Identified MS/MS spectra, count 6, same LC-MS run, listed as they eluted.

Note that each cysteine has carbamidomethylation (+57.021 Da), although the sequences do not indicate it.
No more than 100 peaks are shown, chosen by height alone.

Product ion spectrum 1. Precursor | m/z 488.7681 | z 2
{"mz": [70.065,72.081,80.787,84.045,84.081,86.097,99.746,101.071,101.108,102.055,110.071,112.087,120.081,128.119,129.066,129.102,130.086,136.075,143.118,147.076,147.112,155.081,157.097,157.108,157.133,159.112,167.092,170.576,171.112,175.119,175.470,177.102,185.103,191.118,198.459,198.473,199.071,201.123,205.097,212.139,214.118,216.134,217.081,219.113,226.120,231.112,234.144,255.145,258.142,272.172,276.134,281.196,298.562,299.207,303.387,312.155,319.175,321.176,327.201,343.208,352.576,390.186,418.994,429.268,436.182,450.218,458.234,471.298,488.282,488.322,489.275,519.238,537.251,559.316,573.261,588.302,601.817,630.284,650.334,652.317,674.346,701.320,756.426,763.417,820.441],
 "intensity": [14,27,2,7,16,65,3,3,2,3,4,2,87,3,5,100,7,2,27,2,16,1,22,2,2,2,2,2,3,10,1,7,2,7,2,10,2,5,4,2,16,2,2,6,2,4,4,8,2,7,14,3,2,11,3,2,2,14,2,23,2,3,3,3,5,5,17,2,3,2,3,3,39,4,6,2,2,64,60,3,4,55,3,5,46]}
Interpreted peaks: y1 = 147.112, y2 = 234.144, y3 = 321.176, y4 = 450.218, y5 = 537.251, y6 = 650.334, y7 = 763.417, y8 = 820.441, b2 = 157.097, b3 = 214.118, b4 = 327.201, y1-NH3 = 130.086, y2-H2O = 216.134, y5-H2O = 519.238, a2 = 129.102, a4 = 299.207, internal-GI-CO = 143.118, internal-GI = 171.112, internal-SE-H2O = 199.071, internal-IS = 201.123, internal-SE = 217.081, immonium V = 72.081, immonium E-H2O = 84.045, immonium K-NH3 = 84.081, immonium L/I = 86.097, immonium K = 101.108, immonium E = 102.055
Matches:
#1 GVGIISESSK, confident, 99%
Error: -2.1 ppm
Backbone bonds with an ion: 8 of 9
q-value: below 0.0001

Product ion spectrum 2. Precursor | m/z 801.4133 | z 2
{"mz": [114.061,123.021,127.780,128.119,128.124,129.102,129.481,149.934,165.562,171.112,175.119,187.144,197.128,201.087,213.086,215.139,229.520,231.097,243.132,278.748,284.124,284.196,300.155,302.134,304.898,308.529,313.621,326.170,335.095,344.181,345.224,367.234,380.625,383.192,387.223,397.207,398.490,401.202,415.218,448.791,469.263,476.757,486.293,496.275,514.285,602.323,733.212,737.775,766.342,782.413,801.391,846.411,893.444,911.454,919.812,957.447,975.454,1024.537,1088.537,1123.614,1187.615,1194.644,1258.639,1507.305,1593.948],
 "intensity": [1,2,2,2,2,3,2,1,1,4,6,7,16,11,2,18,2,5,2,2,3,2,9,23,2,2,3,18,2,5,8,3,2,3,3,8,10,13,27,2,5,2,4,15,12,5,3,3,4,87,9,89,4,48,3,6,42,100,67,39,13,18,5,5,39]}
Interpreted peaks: y1 = 175.119, y3 = 345.224, y6 = 602.323, y8 = 846.411, y9 = 975.454, y10 = 1088.537, y11 = 1187.615, y12 = 1258.639, b2 = 215.139, b3 = 344.181, b4 = 415.218, b5 = 514.285, y8-CH4SO = 782.413, y9-CH4SO = 911.454, y9-H2O = 957.447, y10-CH4SO = 1024.537, y11-CH4SO = 1123.614, y12-CH4SO = 1194.644, b2-H2O = 197.128, b3-H2O = 326.170, b4-H2O = 397.207, b5-H2O = 496.275, a2 = 187.144, a4 = 387.223, a5 = 486.293, internal-AV = 171.112, internal-EA = 201.087, internal-TE-H2O = 213.086, internal-TE = 231.097, internal-IE = 243.132, internal-TEA-H2O = 284.124, internal-AVI = 284.196, internal-EAV = 300.155, internal-TEA = 302.134, internal-TEAV = 401.202
Matches:
#1 LTEAVIEPM[Oxidation]AGEGLR, confident, 99%
Error: -0.6 ppm
Backbone bonds with an ion: 9 of 14
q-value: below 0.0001

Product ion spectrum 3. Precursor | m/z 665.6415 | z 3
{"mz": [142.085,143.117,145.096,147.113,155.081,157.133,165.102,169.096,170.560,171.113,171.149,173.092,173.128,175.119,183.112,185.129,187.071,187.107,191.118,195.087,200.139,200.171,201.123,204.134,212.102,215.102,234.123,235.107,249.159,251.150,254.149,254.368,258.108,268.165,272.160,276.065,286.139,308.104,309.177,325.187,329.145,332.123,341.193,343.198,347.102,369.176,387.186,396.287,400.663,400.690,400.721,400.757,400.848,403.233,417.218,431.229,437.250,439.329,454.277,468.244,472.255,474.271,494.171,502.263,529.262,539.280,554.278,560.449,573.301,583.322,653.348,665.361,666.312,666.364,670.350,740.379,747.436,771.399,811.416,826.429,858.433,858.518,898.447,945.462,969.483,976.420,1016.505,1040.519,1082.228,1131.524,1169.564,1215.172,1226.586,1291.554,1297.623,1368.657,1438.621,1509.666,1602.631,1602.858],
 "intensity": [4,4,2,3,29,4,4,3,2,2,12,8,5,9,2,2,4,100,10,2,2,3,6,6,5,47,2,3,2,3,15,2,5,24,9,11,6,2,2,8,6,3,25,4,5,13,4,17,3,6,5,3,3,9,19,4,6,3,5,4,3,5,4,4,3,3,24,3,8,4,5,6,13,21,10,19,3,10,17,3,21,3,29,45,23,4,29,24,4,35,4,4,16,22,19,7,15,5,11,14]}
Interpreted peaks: y1 = 147.113, y2 = 204.134, y3 = 341.193, y4 = 454.277, y5 = 583.322, y6 = 670.350, y7 = 771.399, y8 = 858.433, y9 = 945.462, y10 = 1016.505, y11 = 1131.524, y12 = 1291.554, y13 = 1438.621, y14 = 1509.666, b2 = 215.102, b3 = 286.139, b4 = 387.186, y4-NH3 = 437.250, b4-H2O = 369.176, b5-H2O = 468.244, b6-H2O = 539.280, a2 = 187.107, internal-VA-CO = 143.117, internal-AT-CO = 145.096, internal-AT-H2O = 155.081, internal-VA = 171.113, internal-AT = 173.092, internal-TV-CO = 173.128, internal-TV-H2O = 183.112, internal-DA = 187.071, internal-HG = 195.087, internal-TV = 201.123, internal-IH = 251.150, internal-VAT-H2O = 254.149, internal-VAT = 272.160, internal-CD = 276.065, internal-FC = 308.104, internal-ATVA = 343.198, internal-CDA = 347.102, internal-AFCD = 494.171
Matches:
#1 DVATVAFCDASSTSEIHGK, confident, 99%
Error: -1.2 ppm
Backbone bonds with an ion: 17 of 18
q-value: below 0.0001
Source protein: C-terminal-binding protein 2 (A0A3Q0KVC6)
Position in protein: 34-52
Likely also present: VVPGLYAAGEAASASVHGANR (3+), giving y1 = 175.119, y4 = 417.218, y5 = 554.278, y6 = 653.348, y7 = 740.379, y8 = 811.416, y9 = 898.447, y10 = 969.483, y11 = 1040.519, y12 = 1169.564, y13 = 1226.586, y14 = 1297.623, y15 = 1368.657

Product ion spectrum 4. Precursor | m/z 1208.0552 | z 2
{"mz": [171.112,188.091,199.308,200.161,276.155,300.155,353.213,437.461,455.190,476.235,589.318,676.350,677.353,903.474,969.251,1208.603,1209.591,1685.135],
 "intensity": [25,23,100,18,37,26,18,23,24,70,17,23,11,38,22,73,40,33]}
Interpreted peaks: y2 = 276.155, y4 = 476.235, y5 = 589.318, y6 = 676.350, y8 = 903.474, b2 = 171.112, b3 = 300.155, internal-PNNE = 455.190, y6 M+1 = 677.353
Matches:
#1 GLELDPNNENCQQNLSIAEEK, probable, 90%
Error: -2.5 ppm
Backbone bonds with an ion: 7 of 20
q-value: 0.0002
Source protein: Putative heat shock protein 70 (Hsp70)-interacting protein (A0A3Q0KH17)
Position in protein: 177-197

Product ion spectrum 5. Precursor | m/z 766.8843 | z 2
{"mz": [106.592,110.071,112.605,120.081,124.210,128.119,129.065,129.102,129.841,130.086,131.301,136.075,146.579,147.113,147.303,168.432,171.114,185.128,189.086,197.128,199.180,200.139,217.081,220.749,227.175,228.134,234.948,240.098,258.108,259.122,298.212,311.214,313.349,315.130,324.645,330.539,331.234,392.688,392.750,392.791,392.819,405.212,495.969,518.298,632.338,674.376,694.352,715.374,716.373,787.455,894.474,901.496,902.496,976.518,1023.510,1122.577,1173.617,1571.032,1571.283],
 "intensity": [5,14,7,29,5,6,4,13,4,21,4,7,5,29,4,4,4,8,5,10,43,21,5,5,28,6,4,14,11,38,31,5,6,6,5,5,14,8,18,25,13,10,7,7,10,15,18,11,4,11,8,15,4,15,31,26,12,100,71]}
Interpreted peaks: y1 = 147.113, y3 = 331.234, y6 = 674.376, y7 = 787.455, y8 = 901.496, y1-H2O = 129.102, y1-NH3 = 130.086, y8 M+1 = 902.496
Matches:
#1 QWTDTNIDEVAIK, probable, 90%
Error: +1.4 ppm
Backbone bonds with an ion: 5 of 12
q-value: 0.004
Likely also present: LIALVESLSGQQFK (2+), giving b2 = 227.175, b3 = 298.212, y6 = 694.352, y9 = 1023.510, y10 = 1122.577

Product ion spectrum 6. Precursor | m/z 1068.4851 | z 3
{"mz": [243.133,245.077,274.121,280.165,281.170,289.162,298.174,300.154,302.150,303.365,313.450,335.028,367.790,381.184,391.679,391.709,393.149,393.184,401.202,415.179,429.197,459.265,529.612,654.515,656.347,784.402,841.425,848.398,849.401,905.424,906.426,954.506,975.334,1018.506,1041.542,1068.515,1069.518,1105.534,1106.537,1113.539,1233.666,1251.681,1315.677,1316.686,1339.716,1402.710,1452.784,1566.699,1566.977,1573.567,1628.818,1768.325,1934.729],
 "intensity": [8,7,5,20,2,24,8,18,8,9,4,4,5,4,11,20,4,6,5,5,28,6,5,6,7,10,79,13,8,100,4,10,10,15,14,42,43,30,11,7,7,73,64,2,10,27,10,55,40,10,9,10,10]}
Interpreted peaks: y3 = 289.162, y5 = 459.265, y9 = 848.398, y10 = 905.424, y11 = 1018.506, y12 = 1105.534, y14 = 1315.677, y15 = 1402.710, b3 = 300.154, b4 = 429.197, y7-CH4SO = 656.347, y9-CH4SO = 784.402, y10-CH4SO = 841.425, y11-CH4SO = 954.506, y12-CH4SO = 1041.542, y14-CH4SO = 1251.681, a4 = 401.202, internal-ISP-H2O = 280.165, internal-ISP = 298.174, internal-EVGE = 415.179, internal-ISP-H2O M+1 = 281.170, y9 M+1 = 849.401, y10 M+1 = 906.426, y12 M+1 = 1106.537, y14 M+1 = 1316.686
Matches:
#1 DAIEVGEVDEEEEDEISPLSLGGANM[Oxidation]GIGGR, probable, 90%
Error: -3.9 ppm
Backbone bonds with an ion: 10 of 30
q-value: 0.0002

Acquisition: Taxonomy: Schistosoma mansoni. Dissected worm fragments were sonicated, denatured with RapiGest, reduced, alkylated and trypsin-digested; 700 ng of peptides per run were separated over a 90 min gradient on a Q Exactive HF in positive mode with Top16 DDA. Recorded for this sample: material: esophageal fragment of adult worm; time: adult, 45 days after mouse infection. Digestion protease: trypsin. Instrument: Q Exactive HF.